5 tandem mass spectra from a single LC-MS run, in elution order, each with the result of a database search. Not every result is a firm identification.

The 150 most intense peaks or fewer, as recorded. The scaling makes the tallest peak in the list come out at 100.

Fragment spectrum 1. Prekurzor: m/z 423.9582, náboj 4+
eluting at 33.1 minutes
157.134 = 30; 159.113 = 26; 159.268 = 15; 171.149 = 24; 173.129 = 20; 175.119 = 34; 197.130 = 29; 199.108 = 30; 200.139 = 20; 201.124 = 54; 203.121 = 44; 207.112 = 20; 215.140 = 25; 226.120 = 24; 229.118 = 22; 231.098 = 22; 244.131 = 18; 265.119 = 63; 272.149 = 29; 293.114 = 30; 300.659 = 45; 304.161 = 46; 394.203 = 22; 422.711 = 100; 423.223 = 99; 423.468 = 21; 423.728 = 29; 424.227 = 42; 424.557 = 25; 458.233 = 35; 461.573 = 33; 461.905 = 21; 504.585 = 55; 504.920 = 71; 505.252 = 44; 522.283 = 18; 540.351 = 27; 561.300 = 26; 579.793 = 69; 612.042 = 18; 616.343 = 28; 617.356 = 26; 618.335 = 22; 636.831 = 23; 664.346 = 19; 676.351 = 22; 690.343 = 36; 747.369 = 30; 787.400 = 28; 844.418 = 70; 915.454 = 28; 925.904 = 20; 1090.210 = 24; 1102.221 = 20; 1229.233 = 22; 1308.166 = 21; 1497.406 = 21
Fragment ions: 175.119 (y1), 304.161 (y2), 561.300 (y4), 747.369 (y5), 844.418 (y6), 915.454 (y7), 458.233 (y7++), 522.283 (y8++), 579.793 (y9++), 293.114 (b2), 272.149 (y4-H2O++), 265.119 (a2)
Rank 1: YEEIDKAPE(cam)EKER, 40%

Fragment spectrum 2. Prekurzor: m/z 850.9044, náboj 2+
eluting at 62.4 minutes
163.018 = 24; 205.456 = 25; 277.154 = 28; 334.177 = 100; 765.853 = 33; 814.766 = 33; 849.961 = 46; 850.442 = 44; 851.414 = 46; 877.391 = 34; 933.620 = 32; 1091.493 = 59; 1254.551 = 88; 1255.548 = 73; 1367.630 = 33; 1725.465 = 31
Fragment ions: 877.391 (y7), 1091.493 (y9), 1254.551 (y10), 1367.630 (y11), 765.853 (y12++), 334.177 (b3), 277.154 (YI internal), 1255.548 (y10 M+1)
Rank 1: VAYIYVDEN(deam)DNEKK, 45%; VAYIYVDENDN(deam)EKK, 40%
The fragments leave the site open.

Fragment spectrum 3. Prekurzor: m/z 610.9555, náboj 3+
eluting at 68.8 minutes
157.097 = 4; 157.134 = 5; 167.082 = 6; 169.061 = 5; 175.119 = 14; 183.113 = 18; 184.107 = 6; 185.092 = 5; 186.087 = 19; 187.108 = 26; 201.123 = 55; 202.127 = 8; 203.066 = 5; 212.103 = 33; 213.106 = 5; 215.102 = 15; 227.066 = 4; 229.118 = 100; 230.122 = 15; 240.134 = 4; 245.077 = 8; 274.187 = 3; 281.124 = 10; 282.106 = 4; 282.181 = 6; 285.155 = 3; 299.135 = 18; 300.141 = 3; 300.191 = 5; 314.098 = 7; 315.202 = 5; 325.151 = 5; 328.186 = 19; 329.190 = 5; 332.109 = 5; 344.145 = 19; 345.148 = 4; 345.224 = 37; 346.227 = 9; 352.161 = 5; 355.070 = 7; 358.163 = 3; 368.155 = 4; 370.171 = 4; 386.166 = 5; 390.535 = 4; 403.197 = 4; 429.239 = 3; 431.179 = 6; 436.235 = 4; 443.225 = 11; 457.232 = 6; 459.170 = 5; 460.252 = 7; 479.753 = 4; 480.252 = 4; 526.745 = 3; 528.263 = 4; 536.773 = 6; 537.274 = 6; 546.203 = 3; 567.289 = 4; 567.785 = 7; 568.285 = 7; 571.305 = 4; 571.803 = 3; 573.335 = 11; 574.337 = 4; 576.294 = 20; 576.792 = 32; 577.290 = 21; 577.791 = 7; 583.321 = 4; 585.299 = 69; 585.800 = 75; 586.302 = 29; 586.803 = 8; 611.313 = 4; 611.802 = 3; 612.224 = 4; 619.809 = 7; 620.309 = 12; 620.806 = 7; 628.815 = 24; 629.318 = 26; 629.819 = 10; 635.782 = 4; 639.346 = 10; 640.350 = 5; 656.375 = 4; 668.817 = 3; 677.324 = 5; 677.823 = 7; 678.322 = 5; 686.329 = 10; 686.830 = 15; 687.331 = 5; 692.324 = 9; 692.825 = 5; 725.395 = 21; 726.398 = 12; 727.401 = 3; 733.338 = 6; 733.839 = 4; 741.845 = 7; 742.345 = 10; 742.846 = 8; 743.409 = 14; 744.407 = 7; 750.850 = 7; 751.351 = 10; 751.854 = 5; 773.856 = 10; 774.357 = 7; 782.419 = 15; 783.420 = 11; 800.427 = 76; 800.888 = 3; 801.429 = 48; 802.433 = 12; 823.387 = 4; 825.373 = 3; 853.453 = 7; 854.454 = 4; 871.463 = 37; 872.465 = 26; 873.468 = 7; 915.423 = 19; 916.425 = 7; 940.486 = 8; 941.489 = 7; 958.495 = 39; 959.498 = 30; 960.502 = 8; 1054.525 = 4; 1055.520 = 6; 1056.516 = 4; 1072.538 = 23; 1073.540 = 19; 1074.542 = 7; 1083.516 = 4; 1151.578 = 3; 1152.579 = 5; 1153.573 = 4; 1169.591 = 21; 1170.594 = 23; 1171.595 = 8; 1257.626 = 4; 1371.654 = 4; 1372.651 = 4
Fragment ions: 315.202 (y3), 915.423 (y8), 526.745 (y9++), 635.782 (y11++), 692.324 (y12++), 773.856 (y13++), 823.387 (y14++), 186.087 (b2), 285.155 (b3), 201.123 (y2-NH3), 169.061 (b2-NH3), 202.127 (y2-NH3 M+1), 692.825 (y12++ M+1), 774.357 (y13++ M+1), 916.425 (y8 M+1)
Rank 1: ANVYLMSHPE(me)EAC(cam)PAK, 20%; ANVYLMSHPEE(me)AC(cam)PAK, 20%
The fragments leave the site open.

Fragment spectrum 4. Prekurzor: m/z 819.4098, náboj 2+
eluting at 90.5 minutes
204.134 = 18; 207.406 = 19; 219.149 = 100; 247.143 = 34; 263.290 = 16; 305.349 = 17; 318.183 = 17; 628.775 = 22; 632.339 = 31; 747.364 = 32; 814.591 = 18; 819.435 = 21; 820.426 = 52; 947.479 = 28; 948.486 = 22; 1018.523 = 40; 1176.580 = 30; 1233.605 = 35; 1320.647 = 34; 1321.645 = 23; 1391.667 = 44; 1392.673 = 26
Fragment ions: 632.339 (y5), 747.364 (y6), 947.479 (y8), 1018.523 (y9), 1176.580 (y11), 1233.605 (y12), 1320.647 (y13), 1391.667 (y14), 247.143 (b2), 318.183 (b3), 219.149 (a2), 948.486 (y8 M+1), 1321.645 (y13 M+1), 1392.673 (y14 M+1)
Rank 1: FVASGGTASLDSAIE(cam)R, 65%

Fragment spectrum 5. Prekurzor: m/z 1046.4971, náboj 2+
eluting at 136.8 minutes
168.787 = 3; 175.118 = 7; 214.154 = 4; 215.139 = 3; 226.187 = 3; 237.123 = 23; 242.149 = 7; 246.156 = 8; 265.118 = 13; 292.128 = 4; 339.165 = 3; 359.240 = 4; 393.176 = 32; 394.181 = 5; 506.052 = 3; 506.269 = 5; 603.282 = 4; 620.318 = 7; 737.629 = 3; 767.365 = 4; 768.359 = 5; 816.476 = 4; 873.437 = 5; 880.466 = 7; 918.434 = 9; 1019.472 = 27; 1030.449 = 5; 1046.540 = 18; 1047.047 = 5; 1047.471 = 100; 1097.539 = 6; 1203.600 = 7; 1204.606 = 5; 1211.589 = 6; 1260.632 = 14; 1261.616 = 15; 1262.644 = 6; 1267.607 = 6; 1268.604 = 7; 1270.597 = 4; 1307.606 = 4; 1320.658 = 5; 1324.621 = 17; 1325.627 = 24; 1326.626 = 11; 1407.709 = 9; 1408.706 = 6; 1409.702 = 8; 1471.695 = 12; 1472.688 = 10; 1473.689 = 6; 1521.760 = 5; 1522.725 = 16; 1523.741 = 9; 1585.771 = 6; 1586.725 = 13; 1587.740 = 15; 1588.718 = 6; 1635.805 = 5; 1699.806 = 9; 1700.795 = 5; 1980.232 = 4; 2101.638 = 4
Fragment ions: 175.118 (y1), 246.156 (y2), 359.240 (y3), 620.318 (y5), 880.466 (y7), 1267.607 (y11), 1324.621 (y12), 1471.695 (y13), 1699.806 (y15), 265.118 (b2), 393.176 (b3), 768.359 (b6), 1586.725 (b14), 816.476 (y7-CH4SO), 1260.632 (y12-CH4SO), 1307.606 (y12-NH3), 1522.725 (y14-CH4SO), 1635.805 (y15-CH4SO), 603.282 (b5-H2O), 237.123 (a2), 214.154 (QL-CO internal), 242.149 (QL internal), 292.128 (YQ internal), 394.181 (b3 M+1), 1268.604 (y11 M+1), 1325.627 (y12 M+1), 1326.626 (y12 M+2), 1472.688 (y13 M+1), 1473.689 (y13 M+2), 1523.741 (y14-CH4SO M+1), 1587.740 (b14 M+1), 1700.795 (y15 M+1)
Rank 1: TYQLN(deam)FGGNTDFLNM(ox)LAR, 99%
Precursor error: +3.1 ppm; Share of listed intensity explained: 52%; Backbone bonds with an ion: 11 of 17

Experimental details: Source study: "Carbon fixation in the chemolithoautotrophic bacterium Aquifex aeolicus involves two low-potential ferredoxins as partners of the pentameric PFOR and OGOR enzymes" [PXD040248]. The sample was taken from Aquifex aeolicus. Shotgun proteomic profiling of the chemolithoautotrophic hyperthermophile Aquifex aeolicus grown on hydrogen, thiosulfate and CO2, to check which carbon fixation enzymes (reverse TCA cycle, putative Wood-Ljungdahl-like pathway) are produced. These two runs are duplicate total-protein extracts prepared with the S-Trap method; there is no experimental contrast. Sample conditions: strain: VF5; material: cells; medium: SME mineral medium with H2/CO2 and thiosulfate; time: late exponential phase; extract: soluble fraction. The proteins had been digested by trypsin. For these measurements the instrument was Q Exactive and fragmentation was done by HCD.